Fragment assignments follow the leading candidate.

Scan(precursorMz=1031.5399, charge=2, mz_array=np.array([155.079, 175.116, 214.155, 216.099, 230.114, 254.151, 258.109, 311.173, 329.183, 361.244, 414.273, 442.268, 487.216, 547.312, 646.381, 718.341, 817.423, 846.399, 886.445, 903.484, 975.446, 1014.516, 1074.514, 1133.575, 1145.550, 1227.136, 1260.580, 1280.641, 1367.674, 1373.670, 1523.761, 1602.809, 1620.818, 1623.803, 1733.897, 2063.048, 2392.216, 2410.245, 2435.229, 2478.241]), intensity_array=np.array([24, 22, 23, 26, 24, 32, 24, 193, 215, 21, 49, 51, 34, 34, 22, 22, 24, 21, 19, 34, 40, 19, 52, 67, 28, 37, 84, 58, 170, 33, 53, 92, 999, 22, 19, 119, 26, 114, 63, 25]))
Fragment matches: y3 361.244, y5 547.312, y6 646.381, y8 903.484, y10 1133.575, y11 1280.641, y12 1367.674, y14 1523.761, y15 1620.818, y16 1733.897, b3 329.183, b4 442.268, y8-17 886.445, y9-18 1014.516, y15-18 1602.809, b3-18 311.173, a4 414.273, internal-SQ 216.099, internal-EQ-28 230.114, internal-PGV 254.151, internal-EQ 258.109
Match: LSQIPGVSFTEQEVADLTK
Estimated confidence: 0.99
Modified residues: none
Mass error: +1.1 ppm
Matched intensity: 73%
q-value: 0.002
Protein match: Malate dehydrogenase (mdh, A0A7H8UCD5)
Taxon: Enterobacter cloacae
Precursor neutral mass: 2061.065 Da

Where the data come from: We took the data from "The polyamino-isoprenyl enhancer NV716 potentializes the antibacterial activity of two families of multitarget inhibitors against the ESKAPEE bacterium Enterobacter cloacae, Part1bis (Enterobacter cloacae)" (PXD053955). The sample was taken from Enterobacter cloacae. The sample: strain: ATCC 23355; material: cell lysate; extract: streptavidin enrichment of click-labelled proteins. The proteins had been digested by trypsin. Which instrument? Q Exactive Plus. These are deconvoluted peaks, so an ion of higher charge, the precursor included, can appear at its 1+ m/z.